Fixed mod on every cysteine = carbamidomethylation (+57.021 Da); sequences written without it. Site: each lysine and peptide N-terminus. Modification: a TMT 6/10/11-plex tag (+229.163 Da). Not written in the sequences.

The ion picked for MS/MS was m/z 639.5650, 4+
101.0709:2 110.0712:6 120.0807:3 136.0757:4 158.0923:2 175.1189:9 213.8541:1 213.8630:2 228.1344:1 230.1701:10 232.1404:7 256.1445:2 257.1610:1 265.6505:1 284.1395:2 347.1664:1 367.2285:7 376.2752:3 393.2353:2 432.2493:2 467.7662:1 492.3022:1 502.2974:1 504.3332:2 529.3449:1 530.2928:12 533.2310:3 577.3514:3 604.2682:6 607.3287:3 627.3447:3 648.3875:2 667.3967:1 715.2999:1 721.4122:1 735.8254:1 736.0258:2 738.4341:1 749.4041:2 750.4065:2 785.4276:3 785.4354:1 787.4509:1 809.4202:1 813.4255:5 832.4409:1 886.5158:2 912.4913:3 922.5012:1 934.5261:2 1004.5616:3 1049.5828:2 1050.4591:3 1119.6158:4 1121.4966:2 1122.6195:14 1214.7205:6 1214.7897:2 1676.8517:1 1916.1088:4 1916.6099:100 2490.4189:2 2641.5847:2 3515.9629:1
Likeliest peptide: HYPWVQLSGHAGNFQAGEDGR
Conf.: 0.99
PTMs: only the fixed ones; Calculated monoisotopic mass: 2554.2305 Da; Mass error: +0.2 ppm; Cleavages seen: 13 of 20; From protein: Inositol-trisphosphate 3-kinase C (ITPKC, Q96DU7); Location: 408-428; Taxon: Homo sapiens; Neutral mass: 2554.231 Da; Residues the ladder does not order: Q6-H10, G12-N13, F14-Q15, G17-E18
Ions assigned:
| m/z | ion |
|---|---|
| 101.0709 | immonium Q |
| 110.0712 | immonium H |
| 120.0807 | immonium F |
| 136.0757 | immonium Y |
| 158.0923 | y1-NH3 |
| 175.1189 | y1 |
| 230.1701 | cleaved tag |
| 232.1404 | y2 |
| 265.6505 | b2++ |
| 347.1664 | y3 |
| 367.2285 | b1 |
| 502.2974 | a2 |
| 530.2928 | b2 |
| 533.2310 | y5 |
| 604.2682 | y6 |
| 627.3447 | b3 |
| 715.2999 | y7-NH3 |
| 785.4276 | a4 |
| 813.4255 | b4 |
| 912.4913 | b5 |
| 1050.4591 | y10 |
| 1121.4966 | y11 |
| 1676.8517 | b13 |

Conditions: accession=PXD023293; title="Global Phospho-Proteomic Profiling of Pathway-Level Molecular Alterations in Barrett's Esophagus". Material from Homo sapiens was analysed. Conditions of this sample: material: esophageal biopsy; multiplexed: Barrett's esophagus, paired adjacent normal and non-Barrett's control biopsies. enzyme=trypsin. Acquisition was done on Q Exactive HF-X. Fragments with a clear isotope pattern were recalculated as singly charged ions.